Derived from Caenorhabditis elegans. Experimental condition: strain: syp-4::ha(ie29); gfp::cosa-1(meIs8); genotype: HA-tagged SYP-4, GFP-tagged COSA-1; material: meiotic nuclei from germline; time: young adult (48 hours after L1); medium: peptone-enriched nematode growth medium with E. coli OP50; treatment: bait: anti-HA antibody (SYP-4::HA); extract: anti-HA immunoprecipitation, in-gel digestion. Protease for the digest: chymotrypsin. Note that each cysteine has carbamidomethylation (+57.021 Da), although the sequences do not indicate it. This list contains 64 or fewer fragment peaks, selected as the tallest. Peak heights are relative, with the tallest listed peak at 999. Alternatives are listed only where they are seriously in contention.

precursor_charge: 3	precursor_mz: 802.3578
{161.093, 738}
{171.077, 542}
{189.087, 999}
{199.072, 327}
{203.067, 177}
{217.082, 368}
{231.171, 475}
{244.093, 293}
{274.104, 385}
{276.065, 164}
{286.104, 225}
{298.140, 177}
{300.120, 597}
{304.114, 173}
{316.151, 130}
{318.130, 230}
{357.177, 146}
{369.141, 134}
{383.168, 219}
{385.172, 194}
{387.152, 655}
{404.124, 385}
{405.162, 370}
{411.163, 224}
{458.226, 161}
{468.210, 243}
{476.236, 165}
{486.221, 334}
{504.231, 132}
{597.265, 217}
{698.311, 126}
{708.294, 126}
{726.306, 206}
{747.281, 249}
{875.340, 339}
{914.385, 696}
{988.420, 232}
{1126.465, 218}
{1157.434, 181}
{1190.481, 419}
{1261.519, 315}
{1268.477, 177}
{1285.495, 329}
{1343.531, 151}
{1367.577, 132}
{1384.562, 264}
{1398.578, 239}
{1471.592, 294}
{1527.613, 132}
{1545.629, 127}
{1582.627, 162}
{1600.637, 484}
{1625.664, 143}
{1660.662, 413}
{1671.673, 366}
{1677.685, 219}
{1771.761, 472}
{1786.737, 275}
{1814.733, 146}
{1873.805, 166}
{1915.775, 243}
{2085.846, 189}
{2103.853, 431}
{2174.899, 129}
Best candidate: TSESVSEGHPDKMCDQISDAVL
P(correct): 90%
Calculated mass: 2404.0523 Da
Precursor mass error: -0.3 ppm
Backbone bonds with an ion: 10 of 21
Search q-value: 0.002
Measured neutral mass: 2404.052 Da
Fragment ions: b2 (189.087), a2 (161.093), b9 (914.385), b4-H2O (387.152), b3-H2O (300.120), b2-H2O (171.077), y2 (231.171), b19 (2103.853), b15 (1660.662), int CDQ (404.124), int SEG (274.104), b4 (405.162), int SE (217.082), b5-H2O (486.221), int SE-H2O (199.072), int DQ (244.093), int PDKMCD (747.281), b3 (318.130), int SES-H2O (286.104), int SEGH (411.163), b11 (1126.465), b19-H2O (2085.846), int ESV-H2O (298.140), int SD (203.067), int SES (304.114), a5 (476.236), int CD (276.065), int DQI (357.177), b5 (504.231), b14-H2O (1527.613), int ESV (316.151), b20 (2174.899), b14 (1545.629)